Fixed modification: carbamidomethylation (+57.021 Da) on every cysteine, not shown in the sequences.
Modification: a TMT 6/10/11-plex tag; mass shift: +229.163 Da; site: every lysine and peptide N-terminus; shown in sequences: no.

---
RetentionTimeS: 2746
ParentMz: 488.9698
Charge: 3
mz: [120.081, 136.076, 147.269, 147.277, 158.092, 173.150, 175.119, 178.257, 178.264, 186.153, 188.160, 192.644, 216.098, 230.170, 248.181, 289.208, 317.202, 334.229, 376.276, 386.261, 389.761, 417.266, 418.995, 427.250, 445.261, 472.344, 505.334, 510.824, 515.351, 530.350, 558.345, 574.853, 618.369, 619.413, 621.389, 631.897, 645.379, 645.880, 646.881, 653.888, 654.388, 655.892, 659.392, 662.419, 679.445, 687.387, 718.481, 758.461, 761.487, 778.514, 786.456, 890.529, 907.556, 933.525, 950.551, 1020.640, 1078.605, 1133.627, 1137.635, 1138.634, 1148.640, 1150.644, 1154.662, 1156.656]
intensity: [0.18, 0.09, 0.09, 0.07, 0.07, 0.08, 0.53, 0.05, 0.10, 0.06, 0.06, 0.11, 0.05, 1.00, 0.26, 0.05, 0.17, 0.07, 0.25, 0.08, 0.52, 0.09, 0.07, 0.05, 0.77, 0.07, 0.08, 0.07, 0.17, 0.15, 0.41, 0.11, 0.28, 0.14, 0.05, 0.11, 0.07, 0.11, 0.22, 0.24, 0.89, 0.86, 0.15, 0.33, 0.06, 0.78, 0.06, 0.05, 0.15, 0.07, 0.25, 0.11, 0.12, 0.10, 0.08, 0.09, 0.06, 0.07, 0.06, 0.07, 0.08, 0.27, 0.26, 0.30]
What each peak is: y1 = 175.119; y3 = 679.445; y4 = 778.514; y4²⁺ = 389.761; y5 = 907.556; y6 = 1020.640; y6²⁺ = 510.824; y7²⁺ = 574.853; b1 = 317.202; b2 = 445.261; b3 = 558.345; b4 = 687.387; b5 = 786.456; b6 = 933.525; y1-NH3 = 158.092; y2-NH3 = 515.351; y3-NH3 = 662.419; y4-NH3 = 761.487; y5-NH3 = 890.529; b2-H2O = 427.250; a1 = 289.208; a2 = 417.266; a3 = 530.350; a4 = 659.392; a5 = 758.461; int(FK) = 505.334; Imm-F = 120.081; tag ion = 230.170
Best match: SQIEVFKR
Chance of being right: 99%
Modifications: only the fixed ones; Chemical formula: C61[13C]8H115N15[15N]2O17; Theoretical neutral mass: 1463.8866 Da; Share of listed intensity explained: 53%; Protein: Alpha-galactosidase (Naga, G3I0F7); Residues: 322-329; Protein's organism: Cricetulus griseus; Order not shown by the fragments: none

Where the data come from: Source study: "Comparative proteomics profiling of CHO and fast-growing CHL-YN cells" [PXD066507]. The analysed material came from Cricetulus griseus. Recorded for this sample: tmt channels: CHO-K1-IgG cells, CHL-YN-IgG cells, lung tissue (triplicates); fraction: 12. Enzyme used for proteolysis: trypsin. The peptide ions were fragmented by HCD; the mass spectrometer was Orbitrap Fusion Lumos.